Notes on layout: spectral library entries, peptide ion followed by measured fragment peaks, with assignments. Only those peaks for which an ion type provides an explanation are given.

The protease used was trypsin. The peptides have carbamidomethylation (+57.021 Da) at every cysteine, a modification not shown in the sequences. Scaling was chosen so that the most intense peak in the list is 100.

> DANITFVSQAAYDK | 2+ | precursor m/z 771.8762
120.0808/100 (Imm-F)
129.1023/46 (y1-H2O)
130.0863/12 (y1-NH3)
136.0757/9 (Imm-Y)
147.1129/30 (y1)
159.0764/29 (a2)
187.0713/47 (b2)
244.1293/41 (y2-H2O)
262.1412/11 (y2)
273.1199/9 (a3)
283.1007/6 (b3-H2O)
287.1373/7 (internal SQA)
301.1138/97 (b3)
386.2050/8 (internal VSQA)
425.2019/11 (y3)
496.2397/11 (y4)
567.2759/11 (y5)
782.3678/35 (y7)
881.4291/13 (y8)
1028.5096/43 (y9)
1129.5503/51 (y10)
Probability: 0.99